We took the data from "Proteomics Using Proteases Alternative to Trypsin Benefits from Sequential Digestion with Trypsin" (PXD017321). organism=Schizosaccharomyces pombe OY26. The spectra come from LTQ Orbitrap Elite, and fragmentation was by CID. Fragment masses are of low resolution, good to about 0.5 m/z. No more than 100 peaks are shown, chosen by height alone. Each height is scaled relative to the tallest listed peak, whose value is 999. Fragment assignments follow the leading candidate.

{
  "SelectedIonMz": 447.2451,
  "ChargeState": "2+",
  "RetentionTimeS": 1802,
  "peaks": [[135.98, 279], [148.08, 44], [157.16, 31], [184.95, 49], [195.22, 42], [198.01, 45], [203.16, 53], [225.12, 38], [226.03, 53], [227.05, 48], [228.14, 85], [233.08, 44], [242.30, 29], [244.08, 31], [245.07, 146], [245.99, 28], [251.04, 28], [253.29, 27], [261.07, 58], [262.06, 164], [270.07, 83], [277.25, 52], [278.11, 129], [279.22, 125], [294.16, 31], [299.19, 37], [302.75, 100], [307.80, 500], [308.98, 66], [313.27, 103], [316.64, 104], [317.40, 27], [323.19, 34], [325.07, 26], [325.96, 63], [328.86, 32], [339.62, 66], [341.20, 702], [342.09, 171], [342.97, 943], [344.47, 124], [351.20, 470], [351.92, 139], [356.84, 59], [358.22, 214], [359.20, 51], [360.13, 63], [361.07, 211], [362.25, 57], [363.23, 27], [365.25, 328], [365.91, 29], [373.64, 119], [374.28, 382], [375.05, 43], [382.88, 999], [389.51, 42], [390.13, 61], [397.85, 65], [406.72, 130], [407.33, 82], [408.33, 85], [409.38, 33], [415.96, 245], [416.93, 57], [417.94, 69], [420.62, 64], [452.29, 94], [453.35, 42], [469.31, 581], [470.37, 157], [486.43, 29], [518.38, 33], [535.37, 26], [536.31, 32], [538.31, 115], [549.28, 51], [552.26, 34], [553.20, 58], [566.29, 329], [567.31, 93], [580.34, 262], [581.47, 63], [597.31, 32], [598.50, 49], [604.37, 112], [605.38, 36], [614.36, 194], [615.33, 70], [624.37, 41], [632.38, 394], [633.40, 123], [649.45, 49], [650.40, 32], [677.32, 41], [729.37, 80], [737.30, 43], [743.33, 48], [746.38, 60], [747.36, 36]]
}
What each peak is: y1 +E (148.08); y2 +N (262.06); y4 +KY (553.20); y5 +A (624.37); y6 +L (737.30); b2 +RL (270.07); b3 +A (341.20); b4 +K (469.31); b5 +Y (632.38); b6 +N (746.38); y2-NH3 (245.07); b3-H2O (323.19); b4-NH3 (452.29); b5-H2O (614.36); b6-NH3 (729.37); a3 (313.27); immonium Y (135.98); b4 iso1 (470.37); b5 iso1 (633.40); b6 iso1 (747.36)
Rank 1: RLAKYNE
Confidence in the match: 99%
Elemental formula: C39H64N12O12; Calculated mass: 892.4767 Da; Error: -1.1 ppm; Explained intensity: 28%; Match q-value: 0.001; Precursor neutral mass: 892.476 Da